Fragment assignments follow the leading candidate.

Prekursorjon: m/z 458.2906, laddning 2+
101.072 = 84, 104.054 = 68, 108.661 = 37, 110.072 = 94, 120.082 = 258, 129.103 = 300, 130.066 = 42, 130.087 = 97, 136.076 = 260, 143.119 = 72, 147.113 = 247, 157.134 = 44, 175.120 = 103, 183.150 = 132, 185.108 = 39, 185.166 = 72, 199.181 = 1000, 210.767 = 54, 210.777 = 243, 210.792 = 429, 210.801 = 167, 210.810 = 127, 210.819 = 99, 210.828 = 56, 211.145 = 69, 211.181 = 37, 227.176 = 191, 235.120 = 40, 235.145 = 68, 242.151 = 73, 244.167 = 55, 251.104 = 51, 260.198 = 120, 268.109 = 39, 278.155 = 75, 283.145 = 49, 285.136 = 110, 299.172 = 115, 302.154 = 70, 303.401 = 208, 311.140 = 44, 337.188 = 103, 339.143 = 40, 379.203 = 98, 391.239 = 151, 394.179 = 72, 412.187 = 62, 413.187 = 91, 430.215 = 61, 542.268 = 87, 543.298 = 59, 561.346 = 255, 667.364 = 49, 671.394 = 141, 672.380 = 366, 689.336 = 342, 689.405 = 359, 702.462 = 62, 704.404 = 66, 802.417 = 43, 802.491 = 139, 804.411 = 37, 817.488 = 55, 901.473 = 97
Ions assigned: 101.072: immonium Q | 104.054: immonium M | 129.103: y1-H2O | 130.087: y1-NH3 | 147.113: y1 | 199.181: a2 | 227.176: b2 | 260.198: y2 | 299.172: internal-LQG | 302.154: internal-GIM | 391.239: y3 | 430.215: internal-QGIM | 561.346: y5 | 672.380: y6-NH3 | 689.405: y6 | 802.491: y7
Sequence: LLQGIMLK
Est. probability: 0.99
Molecular formula: C42H78N10O10S
Theoretical neutral mass: 914.5623 Da
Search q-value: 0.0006
Species: Drosophila melanogaster
Measured neutral mass: 914.567 Da
Residues whose order the peaks leave open: G4-I5

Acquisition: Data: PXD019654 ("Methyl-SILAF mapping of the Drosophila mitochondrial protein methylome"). The sample originates from Drosophila melanogaster. Protein cleavage by trypsin. Fragmentation method: HCD.